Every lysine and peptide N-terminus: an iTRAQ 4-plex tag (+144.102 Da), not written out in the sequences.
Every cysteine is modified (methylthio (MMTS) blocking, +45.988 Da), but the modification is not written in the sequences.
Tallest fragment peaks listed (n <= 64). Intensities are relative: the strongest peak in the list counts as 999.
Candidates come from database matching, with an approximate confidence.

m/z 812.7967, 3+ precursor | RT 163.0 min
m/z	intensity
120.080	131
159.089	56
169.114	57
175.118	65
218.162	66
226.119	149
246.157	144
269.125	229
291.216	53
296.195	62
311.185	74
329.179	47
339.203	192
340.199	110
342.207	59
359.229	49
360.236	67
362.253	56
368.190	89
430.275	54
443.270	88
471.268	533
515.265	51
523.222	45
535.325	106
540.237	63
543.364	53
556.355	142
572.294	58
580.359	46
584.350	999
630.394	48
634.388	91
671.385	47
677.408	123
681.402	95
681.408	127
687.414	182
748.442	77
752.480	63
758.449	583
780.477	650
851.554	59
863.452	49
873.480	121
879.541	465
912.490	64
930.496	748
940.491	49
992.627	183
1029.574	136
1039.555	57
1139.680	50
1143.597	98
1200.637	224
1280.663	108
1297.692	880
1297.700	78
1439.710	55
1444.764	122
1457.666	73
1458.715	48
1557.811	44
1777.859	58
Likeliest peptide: TPQLPVVIFPGNVGDAGSLALAR - confident, 99%
Mods: only the fixed ones; Formula: C108[13C]3H182N29[15N]O31; Calculated mass: 2435.3658 Da; Mass error: +1.0 ppm; Explained intensity: 84%; Bond coverage: 19 of 22; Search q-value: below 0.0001; Measured neutral mass: 2435.368 Da; Order not shown by the fragments: P2-Q3, A20-A22
Labelled peaks: 175.118 (y(1)), 430.275 (y(4)), 543.364 (y(5)), 630.394 (y(6)), 687.414 (y(7)), 758.449 (y(8)), 873.480 (y(9)), 930.496 (y(10)), 1029.574 (y(11)), 1143.597 (y(12)), 1200.637 (y(13)), 1297.692 (y(14)), 1444.764 (y(15)), 1557.811 (y(16)), 246.157 (b(1)), 471.268 (b(3)), 584.350 (b(4)), 681.408 (b(5)), 780.477 (b(6)), 879.541 (b(7)), 992.627 (b(8)), 1139.680 (b(9)), 342.207 (y(3)-NH3), 912.490 (y(10)-H2O), 1280.663 (y(14)-NH3), 218.162 (a(1)), 443.270 (a(3)), 556.355 (a(4)), 752.480 (a(6)), 226.119 (int. PQ), 269.125 (int. PGN), 296.195 (int. PVV), 329.179 (int. AGSL), 339.203 (int. PQL), 368.190 (int. PGNV), 535.325 (int. PQLPV), 540.237 (int. PGNVGD), 634.388 (int. PQLPVV), 120.080 (imm(F))
Probably co-isolated: TNLGFGEIGSHSNVYGVPAIGWVAPAFAK (4+, m/z 812.69): 291.216 (y(1)), 362.253 (y(2)), 580.359 (y(4)), 677.408 (y(5)), 1458.715 (b(13)), 1777.859 (b(16))

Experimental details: Species sampled: Acidithiobacillus ferrooxidans ATCC 53993. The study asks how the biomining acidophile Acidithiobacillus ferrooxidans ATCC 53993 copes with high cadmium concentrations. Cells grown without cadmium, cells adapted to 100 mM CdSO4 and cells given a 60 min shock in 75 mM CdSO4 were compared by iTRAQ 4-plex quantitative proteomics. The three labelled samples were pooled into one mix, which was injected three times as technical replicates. Enzyme: trypsin. Acquisition instrument: TripleTOF 5600.